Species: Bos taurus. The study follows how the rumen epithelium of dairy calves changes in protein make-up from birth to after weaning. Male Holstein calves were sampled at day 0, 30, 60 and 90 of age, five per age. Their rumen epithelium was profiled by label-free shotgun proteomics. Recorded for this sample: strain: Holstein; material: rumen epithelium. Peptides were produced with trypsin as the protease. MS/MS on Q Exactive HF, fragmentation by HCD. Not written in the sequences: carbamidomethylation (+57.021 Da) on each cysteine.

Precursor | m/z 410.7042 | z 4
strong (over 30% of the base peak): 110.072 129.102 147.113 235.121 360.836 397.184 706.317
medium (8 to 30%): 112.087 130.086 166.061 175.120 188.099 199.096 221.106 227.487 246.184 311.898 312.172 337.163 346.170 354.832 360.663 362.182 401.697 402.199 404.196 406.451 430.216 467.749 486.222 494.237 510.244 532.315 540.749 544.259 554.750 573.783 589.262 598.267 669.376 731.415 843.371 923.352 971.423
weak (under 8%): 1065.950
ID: (-17.03)-QERPPDHQHSAQVK [high]
Mods: cyclisation to pyroglutamate on the N-terminus; Monoisotopic mass: 1638.7863 Da; Precursor mass error: +0.9 ppm; Share of listed intensity explained: 61%; Measured neutral mass: 1638.788 Da; Residues whose order the peaks leave open: Q1-R3, P5-D6, A11-Q12
Matched peaks: 110.07 (Imm-H), 112.09 (Imm-R-NH3), 129.10 (y1-H2O), 130.09 (y1-NH3), 147.11 (y1), 199.10 (b3^2+), 246.18 (y2), 312.17 (y8^3+), 397.18 (b3), 406.45 (p-NH3^4+), 467.75 (y8^2+), 486.22 (b8^2+), 494.24 (b4), 532.32 (y5), 554.75 (b9^2+), 573.78 (y10^2+), 589.26 (b10-H2O^2+), 598.27 (b10^2+), 669.38 (y6), 706.32 (b6), 843.37 (b7), 971.42 (b8)